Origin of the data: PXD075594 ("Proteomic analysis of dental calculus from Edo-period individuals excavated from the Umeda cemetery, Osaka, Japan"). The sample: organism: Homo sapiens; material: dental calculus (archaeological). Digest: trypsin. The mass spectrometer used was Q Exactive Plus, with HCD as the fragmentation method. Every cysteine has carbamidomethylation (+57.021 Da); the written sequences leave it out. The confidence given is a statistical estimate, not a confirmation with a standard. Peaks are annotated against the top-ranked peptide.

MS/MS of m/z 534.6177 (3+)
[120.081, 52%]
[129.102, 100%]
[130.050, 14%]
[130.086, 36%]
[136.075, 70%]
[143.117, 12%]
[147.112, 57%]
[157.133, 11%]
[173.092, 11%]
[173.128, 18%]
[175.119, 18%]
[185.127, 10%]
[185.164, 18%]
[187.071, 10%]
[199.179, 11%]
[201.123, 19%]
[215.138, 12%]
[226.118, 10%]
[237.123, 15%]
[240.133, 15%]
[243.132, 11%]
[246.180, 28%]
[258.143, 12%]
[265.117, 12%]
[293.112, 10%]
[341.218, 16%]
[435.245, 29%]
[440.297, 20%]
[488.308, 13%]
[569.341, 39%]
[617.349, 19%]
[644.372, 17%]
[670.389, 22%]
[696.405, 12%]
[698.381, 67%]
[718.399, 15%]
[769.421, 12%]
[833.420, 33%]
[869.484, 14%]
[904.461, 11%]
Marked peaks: 147.112: y(1) +K, 246.180: y(2) +V, 488.308: y(4) +LE, 617.349: y(5) +E, 718.399: y(6) +T, 833.420: y(7) +N(deam), 904.461: y(8) +A, 440.297: b(4), 569.341: b(5) +E, 698.381: b(6) +E, 769.421: b(7) +A, 129.102: y(1)-18, 130.086: y(1)-17, 120.081: b(2)-17^2, 670.389: a(6), 157.133: internal AL-28, 185.127: internal AL, 187.071: internal AN(deam), 215.138: internal LE-28, 243.132: internal LE
Potential peptides:
1. VRALEEAN(deam)TELEVK (prob. 99%)
Share of listed intensity explained: 62% | Bond coverage: 9 of 13 | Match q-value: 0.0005 | Neutral mass: 1600.831 Da